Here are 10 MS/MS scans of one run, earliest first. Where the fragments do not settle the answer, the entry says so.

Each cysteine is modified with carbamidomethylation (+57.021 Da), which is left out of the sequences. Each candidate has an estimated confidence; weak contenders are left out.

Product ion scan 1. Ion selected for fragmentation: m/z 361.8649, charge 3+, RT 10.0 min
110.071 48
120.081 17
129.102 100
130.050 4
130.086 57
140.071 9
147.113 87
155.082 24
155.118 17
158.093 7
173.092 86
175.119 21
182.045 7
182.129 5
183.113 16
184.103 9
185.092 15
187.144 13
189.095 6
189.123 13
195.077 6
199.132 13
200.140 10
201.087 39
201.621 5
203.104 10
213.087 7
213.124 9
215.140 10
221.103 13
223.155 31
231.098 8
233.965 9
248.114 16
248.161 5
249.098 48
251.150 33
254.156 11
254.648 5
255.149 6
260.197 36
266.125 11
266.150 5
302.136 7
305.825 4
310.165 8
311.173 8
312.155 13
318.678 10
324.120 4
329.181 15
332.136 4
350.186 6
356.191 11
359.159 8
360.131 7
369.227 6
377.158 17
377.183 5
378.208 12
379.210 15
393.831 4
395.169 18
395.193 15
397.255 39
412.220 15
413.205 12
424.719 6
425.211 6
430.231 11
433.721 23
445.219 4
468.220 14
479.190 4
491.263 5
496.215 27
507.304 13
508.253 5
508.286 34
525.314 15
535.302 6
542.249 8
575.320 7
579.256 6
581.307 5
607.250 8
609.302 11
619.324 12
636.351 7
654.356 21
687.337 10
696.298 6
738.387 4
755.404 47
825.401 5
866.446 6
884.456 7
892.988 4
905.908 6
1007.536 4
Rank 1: KAETEQHIK (very high, 99%)
From protein: Arf-GAP with Rho-GAP domain, ANK repeat and PH domain-containing protein 1 (ARAP1, Q96P48)
Taxon: Homo sapiens
Peak annotations: 110.071 [H immonium] | 129.102 [y1-H2O+] | 130.086 [y1-NH3+] | 147.113 [y1+] | 182.129 [b2-H2O+] | 183.113 [b2-NH3+] | 199.132 [y3++] | 200.140 [b2+] | 254.648 [y4-NH3++] | 260.197 [y2+] | 302.136 [int(AET)] | 311.173 [b3-H2O+] | 312.155 [b3-NH3+] | 318.678 [y5-H2O++] | 329.181 [b3+] | 356.191 [precursor-NH3+++] | 377.158 [int(EQH-H2O)] | 378.208 [y6++] | 379.210 [int(QHI)] | 395.169 [int(EQH)] | 397.255 [y3+] | 412.220 [b4-H2O+] | 413.205 [b4-NH3+] | 430.231 [b4+] | 433.721 [y7-H2O++] | 496.215 [int(TEQH)] | 507.304 [y4-H2O+] | 508.253 [int(EQHI)] | 508.286 [y4-NH3+] | 525.314 [y4+] | 542.249 [b5-NH3+] | 636.351 [y5-H2O+] | 654.356 [y5+] | 687.337 [b6+] | 755.404 [y6+]

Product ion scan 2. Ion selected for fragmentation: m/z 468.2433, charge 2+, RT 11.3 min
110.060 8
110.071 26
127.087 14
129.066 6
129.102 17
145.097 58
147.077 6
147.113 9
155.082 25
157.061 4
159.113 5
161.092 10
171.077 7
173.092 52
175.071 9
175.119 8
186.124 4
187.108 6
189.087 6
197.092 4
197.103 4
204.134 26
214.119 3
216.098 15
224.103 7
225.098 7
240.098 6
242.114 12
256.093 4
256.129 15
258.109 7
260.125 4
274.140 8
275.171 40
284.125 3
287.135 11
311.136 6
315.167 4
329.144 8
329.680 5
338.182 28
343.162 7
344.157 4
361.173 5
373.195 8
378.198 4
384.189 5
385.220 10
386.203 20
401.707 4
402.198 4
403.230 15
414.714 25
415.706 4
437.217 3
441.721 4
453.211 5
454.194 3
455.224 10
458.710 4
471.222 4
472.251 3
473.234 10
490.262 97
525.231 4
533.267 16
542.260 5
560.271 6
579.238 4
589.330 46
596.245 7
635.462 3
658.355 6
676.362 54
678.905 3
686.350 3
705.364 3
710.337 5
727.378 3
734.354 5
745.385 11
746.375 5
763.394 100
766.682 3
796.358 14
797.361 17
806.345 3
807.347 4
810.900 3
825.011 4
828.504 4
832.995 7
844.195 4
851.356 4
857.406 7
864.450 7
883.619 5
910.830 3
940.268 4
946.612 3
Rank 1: ATSSVSQAGK (very high, 99%)
From protein: Cas scaffolding protein family member 4 (CASS4, Q9NQ75)
Taxon: Homo sapiens
Peak annotations: 129.066 [int(AG)] | 129.102 [y1-H2O+] | 145.097 [a2+] | 147.077 [int(SS-CO)] | 147.113 [y1+] | 155.082 [b2-H2O+] | 157.061 [int(SS-H2O)] | 161.092 [int(TS-CO)] | 171.077 [int(TS-H2O)] | 173.092 [b2+] | 175.071 [int(SS)] | 186.124 [y2-H2O+] | 187.108 [y2-NH3+] | 189.087 [int(TS)] | 204.134 [y2+] | 216.098 [int(SQ)] | 242.114 [b3-H2O+] | 256.129 [int(SSV-H2O)] | 260.125 [b3+] | 274.140 [int(SSV)] | 275.171 [y3+] | 287.135 [int(SQA)] | 315.167 [int(VSQ)] | 329.144 [b4-H2O+] | 329.680 [y7-H2O++] | 344.157 [int(SQAG)] | 361.173 [int(SSVS)] | 373.195 [y8-H2O++] | 385.220 [y4-H2O+] | 386.203 [y4-NH3+] | 402.198 [int(SVSQ)] | 403.230 [y4+] | 472.251 [y5-H2O+] | 473.234 [y5-NH3+] | 490.262 [y5+] | 589.330 [y6+] | 658.355 [y7-H2O+] | 676.362 [y7+] | 745.385 [y8-H2O+] | 746.375 [y8-NH3+] | 763.394 [y8+] | 864.450 [y9+]

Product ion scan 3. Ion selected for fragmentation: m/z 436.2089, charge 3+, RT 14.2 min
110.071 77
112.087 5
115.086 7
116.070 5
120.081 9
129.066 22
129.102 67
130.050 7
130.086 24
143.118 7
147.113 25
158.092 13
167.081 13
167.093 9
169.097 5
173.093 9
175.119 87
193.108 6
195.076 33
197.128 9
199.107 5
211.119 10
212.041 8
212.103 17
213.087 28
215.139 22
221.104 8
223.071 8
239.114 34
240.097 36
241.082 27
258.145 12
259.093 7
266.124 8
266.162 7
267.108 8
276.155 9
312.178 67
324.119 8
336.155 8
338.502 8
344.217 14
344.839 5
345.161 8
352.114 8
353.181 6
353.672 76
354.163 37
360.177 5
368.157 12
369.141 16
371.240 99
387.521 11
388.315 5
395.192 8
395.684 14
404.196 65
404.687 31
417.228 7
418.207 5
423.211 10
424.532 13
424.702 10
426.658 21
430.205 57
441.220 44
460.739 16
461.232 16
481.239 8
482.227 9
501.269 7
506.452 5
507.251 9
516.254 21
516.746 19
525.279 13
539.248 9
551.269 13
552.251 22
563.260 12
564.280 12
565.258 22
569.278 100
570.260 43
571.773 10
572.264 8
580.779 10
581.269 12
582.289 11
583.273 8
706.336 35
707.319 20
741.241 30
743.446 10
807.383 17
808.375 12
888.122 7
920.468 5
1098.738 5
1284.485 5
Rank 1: Q[+0.9840]QELTHQEHR (low, 40%); alternatively QQELTHQEHR via the M+1 peak (very low, 35%); alternatively QQ[+0.9840]ELTHQEHR (very low, 25%)
From protein: Vinculin (VCL, P18206)
Taxon: Homo sapiens
Peak annotations (first sequence): 110.071 [H immonium] | 112.087 [R-NH3 immonium] | 158.092 [y1-NH3+] | 175.119 [y1+] | 197.128 [int(LT-H2O)] | 211.119 [int(TH-CO)] | 215.139 [int(LT)] | 221.104 [int(TH-H2O)] | 239.114 [int(TH)] | 240.097 [b2-H2O+] | 241.082 [b2-NH3+] | 266.124 [int(HQ)] | 267.108 [int(EH)] | 312.178 [y2+] | 345.161 [y5-NH3++] | 353.672 [y5++] | 369.141 [b3-H2O+] | 395.192 [y6-H2O++] | 395.684 [y6-NH3++] | 404.196 [y6++] | 423.211 [y3-H2O+] | 424.702 [b7-H2O++] | 430.205 [precursor-H2O+++] | 441.220 [y3+] | 460.739 [y7++] | 481.239 [int(ELTH)] | 482.227 [b4-H2O+] | 516.254 [y8-H2O++] | 516.746 [y8-NH3++] | 551.269 [y4-H2O+] | 552.251 [y4-NH3+] | 569.278 [y4+] | 580.779 [y9-NH3++] | 583.273 [b5-H2O+] | 706.336 [y5+] | 807.383 [y6+] | 920.468 [y7+]

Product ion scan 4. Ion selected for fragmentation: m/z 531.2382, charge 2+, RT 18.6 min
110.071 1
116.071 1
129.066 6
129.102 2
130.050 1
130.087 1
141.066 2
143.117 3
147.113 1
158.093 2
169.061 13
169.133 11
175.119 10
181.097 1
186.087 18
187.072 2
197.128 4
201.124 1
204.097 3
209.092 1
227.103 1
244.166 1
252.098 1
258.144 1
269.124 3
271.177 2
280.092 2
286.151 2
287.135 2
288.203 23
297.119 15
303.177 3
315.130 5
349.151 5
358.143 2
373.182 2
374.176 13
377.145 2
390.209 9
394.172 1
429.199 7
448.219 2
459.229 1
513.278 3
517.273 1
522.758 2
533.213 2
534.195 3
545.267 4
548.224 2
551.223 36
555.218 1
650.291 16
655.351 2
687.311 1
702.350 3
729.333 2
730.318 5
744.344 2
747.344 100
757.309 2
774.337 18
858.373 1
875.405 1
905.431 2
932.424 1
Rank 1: EGQPVCSQ[+0.9840]R (very high, 99%)
From protein: Integrin beta-3 (ITGB3, P05106)
Taxon: Homo sapiens
Peak annotations: 158.093 [y1-NH3+] | 169.061 [b2-H2O+] | 169.133 [int(PV-CO)] | 175.119 [y1+] | 186.087 [int(GQ)] | 187.072 [b2+] | 197.128 [int(PV)] | 286.151 [y2-H2O+] | 287.135 [a3+] | 297.119 [b3-H2O+] | 315.130 [b3+] | 373.182 [y3-H2O+] | 374.176 [y6++] | 394.172 [b4-H2O+] | 429.199 [y7-H2O++] | 533.213 [y4-H2O+] | 534.195 [y4-NH3+] | 551.223 [y4+] | 650.291 [y5+] | 729.333 [y6-H2O+] | 730.318 [y6-NH3+] | 747.344 [y6+] | 858.373 [y7-NH3+] | 875.405 [y7+] | 932.424 [y8+]

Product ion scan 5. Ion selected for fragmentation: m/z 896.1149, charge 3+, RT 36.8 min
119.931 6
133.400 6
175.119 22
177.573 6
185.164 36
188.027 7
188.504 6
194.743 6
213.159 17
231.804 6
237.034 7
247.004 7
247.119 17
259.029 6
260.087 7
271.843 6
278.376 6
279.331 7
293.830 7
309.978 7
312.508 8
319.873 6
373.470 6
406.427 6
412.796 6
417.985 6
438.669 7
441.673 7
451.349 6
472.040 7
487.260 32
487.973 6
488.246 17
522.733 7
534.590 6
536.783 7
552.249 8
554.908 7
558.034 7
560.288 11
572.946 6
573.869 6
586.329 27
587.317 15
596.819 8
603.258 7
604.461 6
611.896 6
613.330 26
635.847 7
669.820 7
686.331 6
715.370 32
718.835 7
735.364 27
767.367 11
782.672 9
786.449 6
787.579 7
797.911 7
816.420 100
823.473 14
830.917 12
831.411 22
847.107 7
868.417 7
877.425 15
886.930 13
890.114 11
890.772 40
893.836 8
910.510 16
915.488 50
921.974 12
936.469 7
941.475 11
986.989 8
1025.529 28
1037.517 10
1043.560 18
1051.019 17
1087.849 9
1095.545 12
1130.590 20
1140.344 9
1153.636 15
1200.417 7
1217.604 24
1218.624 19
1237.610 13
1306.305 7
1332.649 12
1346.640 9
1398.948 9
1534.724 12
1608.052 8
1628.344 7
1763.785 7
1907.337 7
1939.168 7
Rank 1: VLEDRPLSDKGSGDSSQVTQ[+0.9840]VSPQR (low, 55%); alternatively VLEDRPLSDKGSGDSSQVTQVSPQ[+0.9840]R (low, 45%)
From protein: Integrin beta-3 (ITGB3, P05106)
Taxon: Homo sapiens
Peak annotations (first sequence): 175.119 [y1+] | 185.164 [a2+] | 213.159 [b2+] | 260.087 [int(SGD)] | 487.260 [y4+] | 586.329 [y5+] | 596.819 [b11-H2O++] | 613.330 [b5+] | 686.331 [y13-H2O++] | 715.370 [y6+] | 735.364 [b14++] | 767.367 [y15++] | 816.420 [y7+] | 823.473 [b7+] | 831.411 [y16++] | 877.425 [b17-H2O++] | 890.114 [precursor-H2O+++] | 910.510 [b8+] | 915.488 [y8+] | 1025.529 [b9+] | 1037.517 [y20++] | 1043.560 [y9+] | 1051.019 [b20++] | 1130.590 [y10+] | 1153.636 [b10+] | 1217.604 [y11+] | 1237.610 [y23++] | 1332.649 [y12+]

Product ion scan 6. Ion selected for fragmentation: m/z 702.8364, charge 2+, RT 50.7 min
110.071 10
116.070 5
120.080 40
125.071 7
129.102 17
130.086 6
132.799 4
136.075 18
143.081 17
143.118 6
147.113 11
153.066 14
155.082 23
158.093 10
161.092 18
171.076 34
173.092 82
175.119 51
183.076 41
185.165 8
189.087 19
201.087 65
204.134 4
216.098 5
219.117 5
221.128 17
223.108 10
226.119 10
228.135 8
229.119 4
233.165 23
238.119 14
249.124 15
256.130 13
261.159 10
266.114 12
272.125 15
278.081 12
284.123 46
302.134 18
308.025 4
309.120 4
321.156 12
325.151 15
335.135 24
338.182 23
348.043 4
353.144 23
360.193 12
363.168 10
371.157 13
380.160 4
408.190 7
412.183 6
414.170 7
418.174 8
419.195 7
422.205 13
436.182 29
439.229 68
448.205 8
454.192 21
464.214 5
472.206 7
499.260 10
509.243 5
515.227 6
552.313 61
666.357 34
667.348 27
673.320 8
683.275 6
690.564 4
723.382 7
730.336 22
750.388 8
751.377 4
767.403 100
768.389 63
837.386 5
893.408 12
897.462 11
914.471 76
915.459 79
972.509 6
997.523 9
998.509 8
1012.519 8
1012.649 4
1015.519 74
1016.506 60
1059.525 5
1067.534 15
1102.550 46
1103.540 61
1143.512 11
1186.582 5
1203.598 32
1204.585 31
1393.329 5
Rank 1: EATSTFTN[+0.9840]ITYR (very high, 98%)
From protein: Integrin beta-3 (ITGB3, P05106)
Taxon: Homo sapiens
Peak annotations: 120.080 [F immonium] | 136.075 [Y immonium] | 158.093 [y1-NH3+] | 161.092 [int(TS-CO)] | 171.076 [int(TS-H2O)] | 173.092 [a2+] | 175.119 [y1+] | 183.076 [b2-H2O+] | 189.087 [int(TS)] | 201.087 [b2+] | 221.128 [int(TF-CO)] | 229.119 [int(N[+0.9840]I)] | 249.124 [int(TF)] | 284.123 [b3-H2O+] | 302.134 [b3+] | 321.156 [y2-NH3+] | 338.182 [y2+] | 371.157 [b4-H2O+] | 422.205 [y3-NH3+] | 439.229 [y3+] | 472.206 [b5-H2O+] | 552.313 [y4+] | 667.348 [y5+] | 768.389 [y6+] | 915.459 [y7+] | 1016.506 [y8+] | 1103.540 [y9+] | 1186.582 [y10-H2O+] | 1204.585 [y10+]

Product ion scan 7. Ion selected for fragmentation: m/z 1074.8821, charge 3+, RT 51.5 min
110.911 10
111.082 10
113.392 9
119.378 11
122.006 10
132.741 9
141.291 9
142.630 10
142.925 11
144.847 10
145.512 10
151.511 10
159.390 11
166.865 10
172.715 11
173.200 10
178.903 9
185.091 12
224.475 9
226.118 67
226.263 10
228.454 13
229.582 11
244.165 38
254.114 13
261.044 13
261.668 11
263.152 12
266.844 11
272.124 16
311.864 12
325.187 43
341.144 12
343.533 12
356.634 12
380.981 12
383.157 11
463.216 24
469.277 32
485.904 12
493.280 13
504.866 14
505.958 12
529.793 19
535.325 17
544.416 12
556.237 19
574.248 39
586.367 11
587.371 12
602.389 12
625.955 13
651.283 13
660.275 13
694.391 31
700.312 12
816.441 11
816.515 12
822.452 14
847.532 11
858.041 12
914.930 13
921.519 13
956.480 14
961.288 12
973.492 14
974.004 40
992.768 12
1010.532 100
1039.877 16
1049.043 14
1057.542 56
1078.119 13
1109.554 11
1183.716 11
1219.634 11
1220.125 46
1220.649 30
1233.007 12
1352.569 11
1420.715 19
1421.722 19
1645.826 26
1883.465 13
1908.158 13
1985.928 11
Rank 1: SPSSSQPLPQVPAPAQSQTQFHVQPQPQPK via the M+1 peak (moderate, 70%); alternatively SPSSSQPLPQ[+0.9840]VPAPAQSQTQFHVQPQPQPK (very low, 15%)
From protein: Zyxin (ZYX, Q15942)
Taxon: Homo sapiens
Peak annotations (first sequence): 185.091 [b2+] | 244.165 [y2+] | 254.114 [b3-H2O+] | 272.124 [b3+] | 325.187 [int(PQV)] | 341.144 [b4-H2O+] | 469.277 [y4+] | 493.280 [int(PQVPA)] | 529.793 [y9++] | 535.325 [int(PLPQV)] | 556.237 [b6-H2O+] | 574.248 [b6+] | 694.391 [y6+] | 822.452 [y7+] | 921.519 [y8+] | 973.492 [y17++] | 1049.043 [y19-NH3++] | 1057.542 [y19++] | 1219.634 [y22++] | 1220.125 [y22++ isotope]

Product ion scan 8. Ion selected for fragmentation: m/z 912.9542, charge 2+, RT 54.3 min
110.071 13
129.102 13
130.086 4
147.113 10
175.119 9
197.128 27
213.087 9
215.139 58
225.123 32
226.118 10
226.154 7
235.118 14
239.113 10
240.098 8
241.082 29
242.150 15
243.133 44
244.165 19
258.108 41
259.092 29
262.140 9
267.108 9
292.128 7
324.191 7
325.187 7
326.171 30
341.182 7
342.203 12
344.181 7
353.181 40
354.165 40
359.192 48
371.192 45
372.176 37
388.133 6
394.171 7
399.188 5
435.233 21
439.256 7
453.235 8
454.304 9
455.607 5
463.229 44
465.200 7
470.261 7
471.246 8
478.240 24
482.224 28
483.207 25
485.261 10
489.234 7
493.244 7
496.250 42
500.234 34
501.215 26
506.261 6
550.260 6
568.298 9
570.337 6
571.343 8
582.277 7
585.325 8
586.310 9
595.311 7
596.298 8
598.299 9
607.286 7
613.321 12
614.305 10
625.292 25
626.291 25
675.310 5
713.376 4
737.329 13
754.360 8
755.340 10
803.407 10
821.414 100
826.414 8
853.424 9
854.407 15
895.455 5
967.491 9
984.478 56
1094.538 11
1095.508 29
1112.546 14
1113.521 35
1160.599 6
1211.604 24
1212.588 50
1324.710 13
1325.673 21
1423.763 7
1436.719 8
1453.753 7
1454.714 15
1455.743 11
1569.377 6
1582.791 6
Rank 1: ELQELVQ[+0.9840]YPVEHPDK (very high, 99%)
From protein: Transitional endoplasmic reticulum ATPase (VCP, P55072)
Taxon: Homo sapiens
Peak annotations: 110.071 [H immonium] | 129.102 [y1-H2O+] | 130.086 [y1-NH3+] | 147.113 [y1+] | 197.128 [int(PV)] | 213.087 [int(PD)] | 215.139 [a2+] | 225.123 [b2-H2O+] | 235.118 [int(HP)] | 239.113 [int(EH-CO)] | 240.098 [int(QE-H2O)] | 242.150 [int(LQ)] | 243.133 [b2+] | 258.108 [int(QE)] | 262.140 [y2+] | 267.108 [int(EH)] | 324.191 [int(ELV-H2O)] | 326.171 [int(PVE)] | 341.182 [y3-H2O+] | 342.203 [int(ELV)] | 353.181 [b3-H2O+] | 354.165 [b3-NH3+] | 359.192 [y3+] | 371.192 [b3+] | 463.229 [int(PVEH)] | 470.261 [int(QELV)] | 471.246 [int(ELVQ[+0.9840])] | 478.240 [y4-H2O+] | 482.224 [b4-H2O+] | 483.207 [b4-NH3+] | 489.234 [int(VQ[+0.9840]YP)] | 496.250 [y4+] | 500.234 [b4+] | 585.325 [a5+] | 595.311 [b5-H2O+] | 596.298 [b5-NH3+] | 607.286 [y5-H2O+] | 613.321 [b5+] | 625.292 [y5+] | 675.310 [int(PVEHPD)] | 803.407 [y7-H2O+] | 821.414 [y7+] | 984.478 [y8+] | 1095.508 [y9-H2O+] | 1113.521 [y9+] | 1212.588 [y10+] | 1325.673 [y11+] | 1454.714 [y12+]

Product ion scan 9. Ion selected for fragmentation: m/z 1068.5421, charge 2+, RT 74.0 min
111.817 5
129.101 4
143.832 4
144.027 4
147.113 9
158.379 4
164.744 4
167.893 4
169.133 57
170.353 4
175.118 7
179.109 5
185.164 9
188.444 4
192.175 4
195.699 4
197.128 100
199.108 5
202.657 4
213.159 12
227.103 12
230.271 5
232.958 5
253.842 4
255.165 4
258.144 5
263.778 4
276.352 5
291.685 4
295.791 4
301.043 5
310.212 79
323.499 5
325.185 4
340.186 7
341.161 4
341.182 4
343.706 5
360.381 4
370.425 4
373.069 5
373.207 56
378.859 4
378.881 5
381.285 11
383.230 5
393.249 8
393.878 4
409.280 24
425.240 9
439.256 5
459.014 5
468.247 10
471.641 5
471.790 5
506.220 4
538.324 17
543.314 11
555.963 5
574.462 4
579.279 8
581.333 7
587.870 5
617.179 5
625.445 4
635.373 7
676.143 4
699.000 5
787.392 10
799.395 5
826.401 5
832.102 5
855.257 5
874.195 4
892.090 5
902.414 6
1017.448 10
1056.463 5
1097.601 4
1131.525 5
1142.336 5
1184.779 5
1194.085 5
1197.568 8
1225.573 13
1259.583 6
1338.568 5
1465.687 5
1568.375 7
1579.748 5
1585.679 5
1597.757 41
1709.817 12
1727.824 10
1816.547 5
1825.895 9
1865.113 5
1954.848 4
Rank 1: PVIVEPLEQLDDEDGLPEK via the M+1 peak (high, 90%)
From protein: Splicing factor, proline- and glutamine-rich (SFPQ, P23246)
Taxon: Homo sapiens
Peak annotations: 129.101 [y1-H2O+] | 147.113 [y1+] | 169.133 [a2+] | 185.164 [int(VI-CO)] | 197.128 [b2+] | 199.108 [int(EP-CO)] | 213.159 [int(VI)] | 227.103 [int(EP)] | 258.144 [y2-H2O+] | 310.212 [b3+] | 340.186 [int(EPL)] | 373.207 [y3+] | 381.285 [a4+] | 409.280 [b4+] | 439.256 [int(IVEP)] | 468.247 [int(PLEQ)] | 538.324 [b5+] | 543.314 [y5+] | 581.333 [int(PLEQL)] | 635.373 [b6+] | 787.392 [y7+] | 902.414 [y8+] | 1017.448 [y9+] | 1579.748 [y14-H2O+] | 1597.757 [y14+]

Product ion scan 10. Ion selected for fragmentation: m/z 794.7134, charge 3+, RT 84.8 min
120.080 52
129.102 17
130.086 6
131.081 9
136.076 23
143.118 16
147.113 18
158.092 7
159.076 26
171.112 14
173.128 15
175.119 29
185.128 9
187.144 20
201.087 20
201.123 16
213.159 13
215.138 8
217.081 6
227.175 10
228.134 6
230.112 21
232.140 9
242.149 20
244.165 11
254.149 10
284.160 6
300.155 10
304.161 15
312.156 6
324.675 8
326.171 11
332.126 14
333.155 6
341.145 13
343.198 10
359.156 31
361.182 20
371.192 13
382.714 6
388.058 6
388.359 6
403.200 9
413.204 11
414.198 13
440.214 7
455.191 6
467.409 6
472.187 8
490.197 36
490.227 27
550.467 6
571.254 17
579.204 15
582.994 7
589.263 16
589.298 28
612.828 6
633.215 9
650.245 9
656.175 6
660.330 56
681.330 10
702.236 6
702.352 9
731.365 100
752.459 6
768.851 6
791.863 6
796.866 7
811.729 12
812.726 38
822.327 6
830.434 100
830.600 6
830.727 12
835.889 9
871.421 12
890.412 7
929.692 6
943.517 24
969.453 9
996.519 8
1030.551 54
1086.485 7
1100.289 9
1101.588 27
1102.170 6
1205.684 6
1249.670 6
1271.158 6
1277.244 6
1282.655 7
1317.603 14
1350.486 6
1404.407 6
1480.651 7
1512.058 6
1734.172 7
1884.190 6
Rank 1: SAAEMVLSDDNFASIVAAVEEGR via the M+1 peak (high, 85%)
From protein: Sarcoplasmic/endoplasmic reticulum calcium ATPase 3 (ATP2A3, Q93084)
Taxon: Homo sapiens
Peak annotations: 120.080 [F immonium] | 131.081 [a2+] | 143.118 [int(VA-CO)] | 158.092 [y1-NH3+] | 159.076 [b2+] | 171.112 [int(VA)] | 173.128 [int(LS-CO)] | 175.119 [y1+] | 201.087 [int(AE)] | 201.123 [int(LS)] | 213.159 [int(VL)] | 230.112 [b3+] | 232.140 [y2+] | 242.149 [int(VAA)] | 300.155 [int(AVE)] | 332.126 [int(AEM)] | 333.155 [int(NFA)] | 341.145 [b4-H2O+] | 359.156 [b4+] | 361.182 [y3+] | 371.192 [int(AAVE)] | 472.187 [b5-H2O+] | 490.197 [b5+] | 490.227 [y4+] | 571.254 [b6-H2O+] | 589.263 [b6+] | 589.298 [y5+] | 660.330 [y6+] | 702.352 [b7+] | 731.365 [y7+] | 830.434 [y8+] | 943.517 [y9+] | 1030.551 [y10+] | 1101.588 [y11+]

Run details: Organism(s): Homo sapiens. Experimental condition: clinical group: histologically normal; time: adult; material: platelets; extract: SDS-PAGE gel protein fractionation; method: gel fractionation, LTQ Orbitrap Elite; fraction: 06. Digestion enzyme: trypsin. Peptides were fragmented with HCD.